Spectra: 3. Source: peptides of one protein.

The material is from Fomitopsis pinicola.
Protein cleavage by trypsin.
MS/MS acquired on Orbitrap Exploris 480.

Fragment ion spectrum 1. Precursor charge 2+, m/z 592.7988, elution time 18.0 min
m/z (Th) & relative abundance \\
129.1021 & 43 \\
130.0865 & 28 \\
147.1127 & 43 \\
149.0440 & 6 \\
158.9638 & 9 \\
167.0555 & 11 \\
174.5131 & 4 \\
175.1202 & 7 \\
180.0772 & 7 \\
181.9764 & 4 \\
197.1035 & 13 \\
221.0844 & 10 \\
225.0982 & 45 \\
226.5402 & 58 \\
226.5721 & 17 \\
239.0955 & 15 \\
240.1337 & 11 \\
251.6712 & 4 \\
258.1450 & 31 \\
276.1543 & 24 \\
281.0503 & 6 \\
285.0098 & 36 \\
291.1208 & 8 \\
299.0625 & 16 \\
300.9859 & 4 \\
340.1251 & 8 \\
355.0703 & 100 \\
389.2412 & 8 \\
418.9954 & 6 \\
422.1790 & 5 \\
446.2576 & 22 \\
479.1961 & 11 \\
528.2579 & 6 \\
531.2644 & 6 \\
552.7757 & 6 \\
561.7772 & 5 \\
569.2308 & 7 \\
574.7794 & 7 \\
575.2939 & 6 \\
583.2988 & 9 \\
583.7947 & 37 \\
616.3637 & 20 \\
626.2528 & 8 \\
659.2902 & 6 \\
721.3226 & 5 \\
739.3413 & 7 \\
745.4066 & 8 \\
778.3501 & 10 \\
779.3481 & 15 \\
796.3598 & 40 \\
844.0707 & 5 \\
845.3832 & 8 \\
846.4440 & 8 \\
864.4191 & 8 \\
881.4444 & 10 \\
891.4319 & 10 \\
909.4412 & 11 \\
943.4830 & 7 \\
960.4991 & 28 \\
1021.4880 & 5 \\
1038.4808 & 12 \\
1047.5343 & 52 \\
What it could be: {"HSNTEGLGLEK": "99%"}
Annotation: 1047.5343: y10, 225.0982: b2, 129.1021: y1-H2O, 147.1127: y1, 796.3598: b8, 583.7947: parent-H2O^2, 258.1450: y2-H2O, 960.4991: y9, 130.0865: y1-NH3, 276.1543: y2, 446.2576: y4, 616.3637: y6, 197.1035: a2, 1038.4808: b10, 909.4412: b9, 891.4319: b9-H2O, 778.3501: b8-H2O, 881.4444: a9, 626.2528: b6, 389.2412: y3, 745.4066: y7, 846.4440: y8, 943.4830: y9-NH3, 569.2308: b5, 739.3413: b7, 721.3226: b7-H2O, 422.1790: b4-H2O

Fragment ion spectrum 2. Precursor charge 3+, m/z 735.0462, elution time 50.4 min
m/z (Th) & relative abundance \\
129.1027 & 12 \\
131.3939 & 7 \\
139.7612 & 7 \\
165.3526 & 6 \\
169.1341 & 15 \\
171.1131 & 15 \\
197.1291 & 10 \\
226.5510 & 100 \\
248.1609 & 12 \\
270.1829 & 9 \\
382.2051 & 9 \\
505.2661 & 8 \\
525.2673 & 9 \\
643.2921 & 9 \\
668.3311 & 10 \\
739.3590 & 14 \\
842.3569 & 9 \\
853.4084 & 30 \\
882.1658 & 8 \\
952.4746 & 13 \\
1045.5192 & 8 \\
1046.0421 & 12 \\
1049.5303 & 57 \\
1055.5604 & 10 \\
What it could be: {"IGVELDEKGNVPVNAYQETK": "99%"}
Annotation: 1049.5303: y9, 853.4084: y7, 171.1131: b2, 169.1341: internal VP-CO, 739.3590: y6, 952.4746: y8, 129.1027: y1-H2O, 248.1609: y2, 668.3311: y5, 197.1291: internal VP, 525.2673: y9^2, 270.1829: b3, 1045.5192: y19^2, 505.2661: y4

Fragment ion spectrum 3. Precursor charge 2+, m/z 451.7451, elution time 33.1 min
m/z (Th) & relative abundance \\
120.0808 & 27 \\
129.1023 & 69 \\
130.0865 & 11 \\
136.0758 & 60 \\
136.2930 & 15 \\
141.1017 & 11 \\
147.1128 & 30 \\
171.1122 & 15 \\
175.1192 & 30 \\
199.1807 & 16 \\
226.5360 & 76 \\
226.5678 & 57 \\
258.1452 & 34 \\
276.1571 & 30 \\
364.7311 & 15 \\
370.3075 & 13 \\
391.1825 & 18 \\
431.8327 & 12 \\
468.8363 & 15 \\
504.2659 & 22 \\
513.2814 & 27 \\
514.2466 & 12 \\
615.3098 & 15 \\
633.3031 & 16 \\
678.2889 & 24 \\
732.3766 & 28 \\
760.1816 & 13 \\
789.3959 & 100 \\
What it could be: {"IGVELDEK": "99%"}
Annotation: 789.3959: y7, 129.1023: y1-H2O, 258.1452: y2-H2O, 276.1571: y2, 147.1128: y1, 732.3766: y6, 504.2659: y4, 391.1825: y3, 633.3031: y5, 171.1122: b2, 130.0865: y1-NH3

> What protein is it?
Glutathione reductase (FOMPIDRAFT_1037476, S8E5B9, Fomitopsis schrenkii).

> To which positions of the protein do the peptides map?
HSNTEGLGLEK (282-292), IGVELDEK (293-300), IGVELDEKGNVPVNAYQETK (293-312).

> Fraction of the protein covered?
7% (31 of 472 residues).